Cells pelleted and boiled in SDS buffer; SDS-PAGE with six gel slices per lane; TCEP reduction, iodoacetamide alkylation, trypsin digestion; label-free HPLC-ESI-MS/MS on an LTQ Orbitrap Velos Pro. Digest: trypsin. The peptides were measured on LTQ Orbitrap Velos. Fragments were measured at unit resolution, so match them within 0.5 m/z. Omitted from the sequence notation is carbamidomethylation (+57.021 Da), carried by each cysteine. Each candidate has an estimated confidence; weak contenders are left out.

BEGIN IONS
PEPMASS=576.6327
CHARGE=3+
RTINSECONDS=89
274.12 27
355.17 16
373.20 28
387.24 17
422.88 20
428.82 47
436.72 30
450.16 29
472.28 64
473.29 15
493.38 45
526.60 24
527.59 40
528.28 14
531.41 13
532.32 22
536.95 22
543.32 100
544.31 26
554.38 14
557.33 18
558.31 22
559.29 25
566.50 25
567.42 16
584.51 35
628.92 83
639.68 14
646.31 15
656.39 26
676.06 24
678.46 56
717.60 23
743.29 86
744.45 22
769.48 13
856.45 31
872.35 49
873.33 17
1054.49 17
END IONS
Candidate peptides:
  [Acetyl]-MEFPEPVISIAVEPK, 75%
Neutral mass: 1726.876 Da
Interpreted peaks: 274.12 b4²⁺, 355.17 y3-H2O, 373.20 y3, 428.82 y8²⁺, 436.72 b7²⁺, 450.16 b3, 472.28 y4, 473.29 y4 isotope, 493.38 b8²⁺, 536.95 b9²⁺, 543.32 y5, 544.31 y5 isotope, 584.51 b10-H2O²⁺, 628.92 b11²⁺, 656.39 y6, 678.46 b12²⁺, 743.29 y7 or b13²⁺, 856.45 y8, 872.35 b7, 873.33 b7 isotope, 1054.49 b9-H2O